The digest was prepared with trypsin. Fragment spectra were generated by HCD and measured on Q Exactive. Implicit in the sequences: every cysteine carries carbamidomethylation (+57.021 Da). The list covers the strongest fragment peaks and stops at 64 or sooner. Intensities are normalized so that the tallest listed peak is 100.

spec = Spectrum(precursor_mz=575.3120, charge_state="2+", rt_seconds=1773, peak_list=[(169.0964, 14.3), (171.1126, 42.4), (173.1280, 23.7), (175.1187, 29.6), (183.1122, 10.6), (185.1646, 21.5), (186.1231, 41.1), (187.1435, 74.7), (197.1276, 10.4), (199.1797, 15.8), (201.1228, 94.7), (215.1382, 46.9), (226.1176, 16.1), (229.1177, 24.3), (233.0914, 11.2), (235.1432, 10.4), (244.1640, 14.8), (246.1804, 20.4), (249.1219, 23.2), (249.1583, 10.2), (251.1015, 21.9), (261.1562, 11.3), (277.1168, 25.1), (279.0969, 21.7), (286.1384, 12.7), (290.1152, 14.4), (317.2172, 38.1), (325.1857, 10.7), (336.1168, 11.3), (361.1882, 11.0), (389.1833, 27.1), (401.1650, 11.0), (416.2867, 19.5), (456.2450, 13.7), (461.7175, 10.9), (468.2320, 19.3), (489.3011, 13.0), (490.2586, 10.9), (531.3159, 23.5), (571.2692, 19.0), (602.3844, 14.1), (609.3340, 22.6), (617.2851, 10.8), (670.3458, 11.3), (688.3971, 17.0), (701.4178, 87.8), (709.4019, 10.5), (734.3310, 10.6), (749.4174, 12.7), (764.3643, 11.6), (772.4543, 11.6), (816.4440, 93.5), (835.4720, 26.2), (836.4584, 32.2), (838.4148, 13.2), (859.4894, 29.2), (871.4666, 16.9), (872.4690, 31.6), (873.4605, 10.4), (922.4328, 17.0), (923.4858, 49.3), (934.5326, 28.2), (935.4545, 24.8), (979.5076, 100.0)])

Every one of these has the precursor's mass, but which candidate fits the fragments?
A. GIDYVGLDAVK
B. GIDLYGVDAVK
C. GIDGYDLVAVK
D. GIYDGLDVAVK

D, which is GIYDGLDVAVK. How many b and y ions match? 7 for A, 7 for B, 8 for C and 10 for D.

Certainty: near certain, 99%
Assigned peaks: 979.5076 = y9; 816.4440 = y8; 701.4178 = y7; 171.1126 = b2; 317.2172 = y3; 531.3159 = y5; 246.1804 = y2; 416.2867 = y4; 286.1384 = DGL internal; 336.1168 = YDG internal; 401.1650 = DGLD internal; 490.2586 = y9^2+; 734.3310 = b7